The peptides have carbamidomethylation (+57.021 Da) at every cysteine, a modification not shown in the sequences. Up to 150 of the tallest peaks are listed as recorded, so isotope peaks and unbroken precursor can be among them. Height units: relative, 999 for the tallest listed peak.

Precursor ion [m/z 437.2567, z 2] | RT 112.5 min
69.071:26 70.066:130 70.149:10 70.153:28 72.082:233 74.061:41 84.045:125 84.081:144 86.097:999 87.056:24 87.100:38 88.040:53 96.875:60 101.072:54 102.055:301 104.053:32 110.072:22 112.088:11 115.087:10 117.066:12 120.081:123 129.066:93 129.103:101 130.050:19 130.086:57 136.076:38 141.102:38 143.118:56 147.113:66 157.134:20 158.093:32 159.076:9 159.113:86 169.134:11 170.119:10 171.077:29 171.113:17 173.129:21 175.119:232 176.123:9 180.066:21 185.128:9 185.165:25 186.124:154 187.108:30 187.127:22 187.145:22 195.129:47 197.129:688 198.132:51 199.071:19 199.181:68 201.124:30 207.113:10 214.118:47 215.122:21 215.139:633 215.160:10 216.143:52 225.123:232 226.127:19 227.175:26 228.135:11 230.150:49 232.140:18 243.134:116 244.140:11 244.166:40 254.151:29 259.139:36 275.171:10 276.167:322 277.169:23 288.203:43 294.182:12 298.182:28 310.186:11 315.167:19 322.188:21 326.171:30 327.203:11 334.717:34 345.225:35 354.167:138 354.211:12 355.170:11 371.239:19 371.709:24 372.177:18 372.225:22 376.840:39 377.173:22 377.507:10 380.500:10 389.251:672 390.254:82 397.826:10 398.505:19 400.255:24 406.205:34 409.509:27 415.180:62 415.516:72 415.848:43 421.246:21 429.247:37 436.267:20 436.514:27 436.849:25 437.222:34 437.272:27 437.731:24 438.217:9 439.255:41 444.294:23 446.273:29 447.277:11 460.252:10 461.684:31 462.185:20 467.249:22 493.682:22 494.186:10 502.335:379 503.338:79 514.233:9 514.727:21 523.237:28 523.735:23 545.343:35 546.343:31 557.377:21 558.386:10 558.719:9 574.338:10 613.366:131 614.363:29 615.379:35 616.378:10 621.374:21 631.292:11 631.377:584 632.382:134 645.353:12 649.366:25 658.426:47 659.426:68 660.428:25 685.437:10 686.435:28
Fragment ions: 74.061: imm(T); 84.045: imm(E-18); 86.097: imm(L/I); 87.100: imm(L/I) isotope; 102.055: a1; 112.088: imm(R-17); 158.093: y1-17; 175.119: y1; 176.123: y1 isotope; 199.181: int(IL-28); 215.139: a2; 216.143: a2 isotope; 225.123: b2-18; 226.127: b2-18 isotope; 227.175: int(IL); 243.134: b2; 259.139: y2-17; 276.167: y2; 277.169: y2 isotope; 354.167: b3-18; 355.170: b3-18 isotope; 371.239: y3-18; 372.177: b3; 372.225: y3-17; 389.251: y3; 390.254: y3 isotope; 467.249: b4-18; 502.335: y4; 503.338: y4 isotope; 613.366: y5-18; 631.377: y5; 632.382: y5 isotope
Best hit: EIEILTR
Posterior probability: 0.99
Modifications: none | Monoisotopic mass: 872.4967 Da | Precursor mass error: +2.4 ppm | Share of listed intensity explained: 55% | Backbone bonds with an ion: 5 of 6

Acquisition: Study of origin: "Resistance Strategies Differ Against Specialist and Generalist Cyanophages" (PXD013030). Experimental condition: organism: Synechococcus; treatment: cyanophage infection. The peptides come from proteins digested with trypsin. The instrument was Q Exactive, and the fragmentation method was HCD.